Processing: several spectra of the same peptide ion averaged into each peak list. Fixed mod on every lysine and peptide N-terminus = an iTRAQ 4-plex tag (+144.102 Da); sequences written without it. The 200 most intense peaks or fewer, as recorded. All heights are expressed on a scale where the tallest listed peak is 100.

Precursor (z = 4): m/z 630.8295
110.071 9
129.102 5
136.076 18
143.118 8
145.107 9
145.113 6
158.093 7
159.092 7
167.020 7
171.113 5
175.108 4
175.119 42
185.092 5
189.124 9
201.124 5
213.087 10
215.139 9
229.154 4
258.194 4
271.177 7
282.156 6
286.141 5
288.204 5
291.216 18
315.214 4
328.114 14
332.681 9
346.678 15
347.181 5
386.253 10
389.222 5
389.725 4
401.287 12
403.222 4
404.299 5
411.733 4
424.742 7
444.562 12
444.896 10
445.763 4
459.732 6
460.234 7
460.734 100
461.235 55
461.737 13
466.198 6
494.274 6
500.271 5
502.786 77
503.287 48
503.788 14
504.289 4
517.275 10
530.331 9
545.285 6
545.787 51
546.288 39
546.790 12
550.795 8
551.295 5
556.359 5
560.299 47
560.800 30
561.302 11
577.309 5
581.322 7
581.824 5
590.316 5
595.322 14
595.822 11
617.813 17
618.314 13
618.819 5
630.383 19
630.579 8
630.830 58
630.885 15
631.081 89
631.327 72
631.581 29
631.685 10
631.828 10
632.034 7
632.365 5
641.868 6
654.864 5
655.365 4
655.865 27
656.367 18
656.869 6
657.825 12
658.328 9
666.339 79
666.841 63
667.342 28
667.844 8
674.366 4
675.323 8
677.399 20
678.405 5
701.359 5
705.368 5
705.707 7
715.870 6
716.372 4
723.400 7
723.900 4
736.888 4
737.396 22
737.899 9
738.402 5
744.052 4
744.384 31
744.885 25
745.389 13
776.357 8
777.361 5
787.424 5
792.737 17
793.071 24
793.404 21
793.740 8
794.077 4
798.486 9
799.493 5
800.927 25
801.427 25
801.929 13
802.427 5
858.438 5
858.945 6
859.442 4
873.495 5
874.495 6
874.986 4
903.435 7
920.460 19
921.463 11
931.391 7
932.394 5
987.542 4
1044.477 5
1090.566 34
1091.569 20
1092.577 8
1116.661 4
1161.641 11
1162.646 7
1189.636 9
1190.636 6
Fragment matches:
  460.734 b6^2
  631.081 parent^4 M+1
  666.339 y11^2
  502.786 y8^2
  631.327 parent^4 M+2
  666.841 y11^2 M+1
  630.830 parent^4
  461.235 b6^2 M+1
  545.787 b8^2
  503.287 internal FEIL
  560.299 y9^2
  175.119 y1
  546.288 b8^2 M+1
  1090.566 b8
  744.384 y13^2
  560.800 y9^2 M+1
  631.581 parent^4 M+3
  667.342 y11^2 M+2
  800.927 y14^2
  744.885 y13^2 M+1
  801.427 y14^2 M+1
  677.399 y5
  1091.569 b8 M+1
  920.460 b6
  617.813 y10^2
  346.678 b4^2
  595.322 b9^2
  328.114 internal PDD
  461.737 b6^2 M+2
  745.389 y13^2 M+2
  618.314 y10^2 M+1
  801.929 y14^2 M+2
  657.825 y11-NH3^2
  546.790 b8^2 M+2
  444.562 y11^3
  401.287 y3
  1161.641 a9
  561.302 y9^2 M+2
  595.822 b9^2 M+1
  921.463 b6 M+1
  517.275 b7^2
  213.087 internal PD
  444.896 y11^3 M+1
  658.328 y11-NH3^2 M+1
  1189.636 b9
  145.107 whole tag
  530.331 y4
  667.844 y11^2 M+3
  675.323 b4-NH3
  1092.577 b8 M+2
  143.118 internal IG-CO
  271.177 y2-NH3
  158.093 y1-NH3
  705.707 y18^3 M+1
  903.435 b6-NH3
  1162.646 a9 M+1
  1190.636 b9 M+1
  494.274 y8-NH3^2
  715.870 y12^2
  858.945 y15^2 M+1
  282.156 b3^2
  873.495 y7-NH3
  288.204 y2
  678.405 y5 M+1
  701.359 b11^2
  618.819 y10^2 M+2
  171.113 internal IG
  858.438 y15^2
  286.141 internal DIG
  347.181 b4^2 M+1
  705.368 y18^3
  802.427 y14^2 M+3
  185.092 internal PD-CO
  787.424 b5-H2O
  859.442 y15^2 M+2
  403.222 b5^2
  716.372 y12^2 M+1
  445.763 y7^2
  504.289 internal FEIL M+1
  987.542 y8-NH3
Putative peptide: FDREIDIGVPDDNGRFEILR (secure)
Molecular formula: C108[13C]3H174N31[15N]O35
Monoisotopic mass: 2519.2890 Da
Matched intensity: 73%
Cleavages seen: 17 of 19

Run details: Sample: Plasmodium falciparum. Fragmentation used: HCD.